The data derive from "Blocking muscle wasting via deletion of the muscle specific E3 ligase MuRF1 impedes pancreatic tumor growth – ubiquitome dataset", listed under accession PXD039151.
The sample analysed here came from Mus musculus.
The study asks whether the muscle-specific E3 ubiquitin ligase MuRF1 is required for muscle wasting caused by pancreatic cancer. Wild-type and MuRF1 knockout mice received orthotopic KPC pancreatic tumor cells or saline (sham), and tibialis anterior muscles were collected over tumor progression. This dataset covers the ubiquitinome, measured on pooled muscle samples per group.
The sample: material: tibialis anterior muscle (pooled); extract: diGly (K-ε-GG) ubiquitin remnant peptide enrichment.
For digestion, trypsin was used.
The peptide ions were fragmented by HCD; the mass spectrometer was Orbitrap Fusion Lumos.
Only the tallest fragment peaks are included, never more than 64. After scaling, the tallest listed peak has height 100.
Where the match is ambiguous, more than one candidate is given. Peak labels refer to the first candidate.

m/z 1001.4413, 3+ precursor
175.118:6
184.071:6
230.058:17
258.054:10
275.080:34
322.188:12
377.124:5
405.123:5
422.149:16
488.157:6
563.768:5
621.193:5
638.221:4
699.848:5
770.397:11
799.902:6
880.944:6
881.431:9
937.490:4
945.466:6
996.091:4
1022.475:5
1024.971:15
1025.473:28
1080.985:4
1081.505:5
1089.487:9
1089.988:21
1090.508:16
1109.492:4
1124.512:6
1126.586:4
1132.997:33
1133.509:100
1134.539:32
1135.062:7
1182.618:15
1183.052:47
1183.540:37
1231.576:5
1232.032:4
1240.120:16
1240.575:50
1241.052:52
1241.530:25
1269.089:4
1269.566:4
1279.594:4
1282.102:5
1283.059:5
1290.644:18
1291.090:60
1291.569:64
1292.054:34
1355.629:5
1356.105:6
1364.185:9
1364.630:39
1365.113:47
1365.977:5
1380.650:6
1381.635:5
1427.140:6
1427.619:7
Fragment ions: 175.118: y(1), 322.188: y(2), 770.397: y(5), 563.768: y(9)++, 880.944: y(15)++, 945.466: y(16)++, 1025.473: y(17)++, 1089.988: y(18)++, 1133.509: y(19)++, 1183.052: y(20)++, 1240.575: y(21)++, 1291.090: y(22)++, 1364.630: y(23)++, 275.080: b(2), 422.149: b(3), 638.221: b(5), 1022.475: y(8)-NH3, 1109.492: y(9)-NH3, 1279.594: y(11)-NH3, 1380.650: y(12)-NH3, 1080.985: y(18)-H2O++, 1124.512: y(19)-H2O++, 1232.032: y(21)-NH3++, 1355.629: y(23)-H2O++, 1356.105: y(23)-NH3++, 258.054: b(2)-NH3, 405.123: b(3)-NH3, 621.193: b(5)-NH3
ID: C[Carbamidomethyl]NFTDVSEC[Carbamidomethyl]Q[Deamidated]YTVTGLSPGDRYEFR
How sure: 40%
Not ruled out: none in contention
Precursor neutral mass: 3001.302 Da